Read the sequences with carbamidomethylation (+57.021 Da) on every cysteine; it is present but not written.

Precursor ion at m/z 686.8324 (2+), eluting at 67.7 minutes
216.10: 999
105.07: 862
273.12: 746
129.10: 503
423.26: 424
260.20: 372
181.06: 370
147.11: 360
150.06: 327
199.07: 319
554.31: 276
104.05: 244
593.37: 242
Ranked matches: {"SQGVDANFMYLK": 0.99}
Modifications: none
Error: +0.7 ppm
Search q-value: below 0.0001
Species: Streptococcus pneumoniae
Observed mass: 1371.650 Da
Interpreted peaks:
y1 147.11
y2 260.20
y3 423.26
y4 554.31
b2 216.10
b3 273.12
y1-H2O 129.10
b2-NH3 199.07
immonium M 104.05

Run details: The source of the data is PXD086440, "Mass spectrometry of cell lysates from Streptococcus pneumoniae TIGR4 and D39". Species listed for the study: Streptococcus pneumoniae TIGR4 and Streptococcus pneumoniae D39. Sample details: strain: TIGR4; genotype: wild type; material: cell lysate; extract: size-exclusion fractions 4-5, >10 kDa, SDS-PAGE band. The digesting enzyme was trypsin. Recorded on Q Exactive HF.